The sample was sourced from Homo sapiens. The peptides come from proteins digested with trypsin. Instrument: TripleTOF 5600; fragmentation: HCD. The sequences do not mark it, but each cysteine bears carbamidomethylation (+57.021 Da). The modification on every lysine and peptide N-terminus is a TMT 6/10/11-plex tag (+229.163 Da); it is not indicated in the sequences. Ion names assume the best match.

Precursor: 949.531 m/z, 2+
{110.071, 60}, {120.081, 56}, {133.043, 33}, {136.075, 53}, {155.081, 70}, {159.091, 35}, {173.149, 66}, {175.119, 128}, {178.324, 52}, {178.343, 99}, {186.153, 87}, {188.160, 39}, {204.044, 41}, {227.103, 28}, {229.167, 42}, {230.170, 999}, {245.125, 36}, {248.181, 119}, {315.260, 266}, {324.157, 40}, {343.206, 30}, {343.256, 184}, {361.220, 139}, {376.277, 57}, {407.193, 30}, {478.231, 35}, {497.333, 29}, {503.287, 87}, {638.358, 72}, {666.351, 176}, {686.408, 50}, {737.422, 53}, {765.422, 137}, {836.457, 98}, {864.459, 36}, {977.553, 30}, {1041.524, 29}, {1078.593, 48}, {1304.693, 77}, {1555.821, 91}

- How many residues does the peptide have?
  It contains 15 residues.

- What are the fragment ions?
  230.17  whole tag
315.26  a1
343.26  b1
666.35  internal-PPETLQ
361.22  y3
175.12  y1
1555.82  y14
1304.69  y11
120.08  Imm-F
1078.59  y9
324.16  internal-PPE
864.46  y7
245.13  y2-NH3
478.23  internal-PGPPE
977.55  y8
343.21  y3-H2O
497.33  b3

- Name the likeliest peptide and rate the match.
  IPGPPETLQIFDVSR (prob. 0.99)

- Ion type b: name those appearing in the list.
  b1 and b3.

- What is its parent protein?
  Titin (TTN, Q8WZ42), residues 30858 to 30872.